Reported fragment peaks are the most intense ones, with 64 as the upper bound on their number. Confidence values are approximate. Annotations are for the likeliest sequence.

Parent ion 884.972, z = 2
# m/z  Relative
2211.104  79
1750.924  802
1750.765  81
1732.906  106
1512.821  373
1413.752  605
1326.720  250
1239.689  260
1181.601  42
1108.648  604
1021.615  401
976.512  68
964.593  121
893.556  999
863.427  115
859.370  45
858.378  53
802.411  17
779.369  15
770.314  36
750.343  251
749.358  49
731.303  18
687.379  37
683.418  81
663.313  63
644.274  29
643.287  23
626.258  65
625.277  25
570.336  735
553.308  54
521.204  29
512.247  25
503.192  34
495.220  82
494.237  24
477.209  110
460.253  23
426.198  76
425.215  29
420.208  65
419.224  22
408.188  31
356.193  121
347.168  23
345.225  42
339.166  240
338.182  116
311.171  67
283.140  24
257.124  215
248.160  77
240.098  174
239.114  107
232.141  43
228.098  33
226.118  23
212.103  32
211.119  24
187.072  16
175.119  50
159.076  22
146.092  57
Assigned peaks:
893.556: y8
570.336: y5
1413.752: y14
1108.648: y11
1021.615: y10
1512.821: y15
1239.689: y12
1326.720: y13
339.166: b3-NH3
257.124: b2
240.098: b2-NH3
964.593: y9
356.193: b3
338.182: b3-H2O
239.114: b2-H2O
683.418: y6
426.198: b4-NH3
553.308: y5-NH3
858.378: b9-H2O
175.119: y1
1181.601: b12-H2O
345.225: y3
644.274: b6-NH3
425.215: b4-H2O
512.247: b5-H2O
283.140: int. PQG
226.118: int. PQ
643.287: b6-H2O
731.303: b7-NH3
Candidates, best first:
1) QQVSSMSGAPLLPQGLR | confident
PTMs: none; Calculated mass: 1767.9302 Da; Protein: Microtubule-associated protein tau (Mapt, P10637); Position in protein: 131-147; Organism: Mus musculus; Neutral mass: 1767.929 Da; Order not shown by the fragments: P10-L11, P13-Q14, G15-L16

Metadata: The sample analysed here came from Mus musculus. Conditions of this sample: material: RNA pull-down eluate from differentiated neuronal cell lysate; extract: desthiobiotinylated RNA affinity purification. The protease used was trypsin. Data were collected on Q Exactive HF. Note that fragments of known charge are reported as if singly charged.